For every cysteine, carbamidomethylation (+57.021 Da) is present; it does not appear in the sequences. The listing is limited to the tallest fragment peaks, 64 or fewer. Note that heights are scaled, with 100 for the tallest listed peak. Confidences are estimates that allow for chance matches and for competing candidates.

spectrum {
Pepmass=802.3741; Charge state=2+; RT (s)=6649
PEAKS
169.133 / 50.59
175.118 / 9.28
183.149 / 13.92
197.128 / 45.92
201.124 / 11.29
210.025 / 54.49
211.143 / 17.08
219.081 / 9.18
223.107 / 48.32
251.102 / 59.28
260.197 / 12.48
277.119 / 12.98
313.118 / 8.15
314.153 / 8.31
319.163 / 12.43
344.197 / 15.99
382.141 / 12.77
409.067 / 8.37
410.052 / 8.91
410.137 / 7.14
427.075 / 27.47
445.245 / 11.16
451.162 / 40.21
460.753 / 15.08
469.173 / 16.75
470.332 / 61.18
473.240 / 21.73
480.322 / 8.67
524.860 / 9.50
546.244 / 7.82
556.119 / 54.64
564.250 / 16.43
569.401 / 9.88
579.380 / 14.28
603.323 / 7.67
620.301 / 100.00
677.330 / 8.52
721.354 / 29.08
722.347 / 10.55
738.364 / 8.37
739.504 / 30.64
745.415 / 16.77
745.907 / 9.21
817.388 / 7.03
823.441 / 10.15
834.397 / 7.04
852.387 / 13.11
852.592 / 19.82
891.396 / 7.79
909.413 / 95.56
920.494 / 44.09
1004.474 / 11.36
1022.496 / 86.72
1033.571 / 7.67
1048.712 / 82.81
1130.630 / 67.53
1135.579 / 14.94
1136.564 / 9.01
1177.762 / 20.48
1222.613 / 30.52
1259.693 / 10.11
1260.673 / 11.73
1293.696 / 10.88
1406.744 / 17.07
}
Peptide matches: {"SYMSILGMTPGFGDK": "99%"}
Modified residues: none
Elemental formula: C71H110N16O22S2
Share of listed intensity explained: 40%
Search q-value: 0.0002
Species: Cricetulus griseus
Neutral mass: 1602.734 Da
Residues the ladder does not order: S1-Y2, P10-F12, G13-K15
Peak assignments: 223.107 (a(2)), 251.102 (b(2)), 319.163 (y(3)), 382.141 (b(3)), 445.245 (int(MSIL)), 451.162 (b(4)-H2O), 469.173 (b(4)), 564.250 (b(5)-H2O), 620.301 (y(6)), 677.330 (y(13)(2+)), 721.354 (y(7)), 852.387 (y(8)), 891.396 (y(9)-H2O), 909.413 (y(9)), 1004.474 (y(10)-H2O), 1022.496 (y(10)), 1135.579 (y(11)), 1222.613 (y(12))

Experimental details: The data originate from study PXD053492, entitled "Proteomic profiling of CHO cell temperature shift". Organism: Cricetulus griseus. Experimental condition: strain: CHO-K1 (monoclonal antibody producing); material: cells; medium: SFM-II; treatment: temperature shift to 31 °C. Proteolysis was carried out with trypsin. The instrument in this experiment was Orbitrap Eclipse; ions were fragmented by HCD.